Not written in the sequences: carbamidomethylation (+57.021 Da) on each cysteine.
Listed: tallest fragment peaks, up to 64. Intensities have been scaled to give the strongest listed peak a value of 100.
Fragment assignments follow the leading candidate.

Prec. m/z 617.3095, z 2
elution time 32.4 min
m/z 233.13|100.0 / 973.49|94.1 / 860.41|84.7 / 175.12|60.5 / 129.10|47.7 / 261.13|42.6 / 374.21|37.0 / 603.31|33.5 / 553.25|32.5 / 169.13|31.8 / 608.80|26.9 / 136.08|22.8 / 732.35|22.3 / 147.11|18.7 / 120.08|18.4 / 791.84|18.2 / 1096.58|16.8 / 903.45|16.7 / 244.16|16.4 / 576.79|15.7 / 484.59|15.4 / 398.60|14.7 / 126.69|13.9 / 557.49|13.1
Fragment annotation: 233.13 = a2, 973.49 = y8, 860.41 = y7, 175.12 = y1, 261.13 = b2, 374.21 = b3, 603.31 = y5, 608.80 = prec-NH3 2+, 732.35 = y6
Leading candidate: M[+15.9949]ILQEELADR, almost certain, 99%
PTMs: oxidation on M1
Chemical formula: C51H88N14O19S
Matched intensity: 62%
Protein match: Ribosomal RNA processing protein 1 homolog (rrp-1, Q18674)
Position in protein: 66-75
Stretches of unproven order: M1-I2, E6-D9

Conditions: Sample: Caenorhabditis elegans. Recorded for this sample: material: embryos; treatment: heat stress (26 °C); extract: GFP-Trap immunoprecipitation. Protein digestion was performed with trypsin. Instrument: Orbitrap Exploris 480; fragmentation: HCD.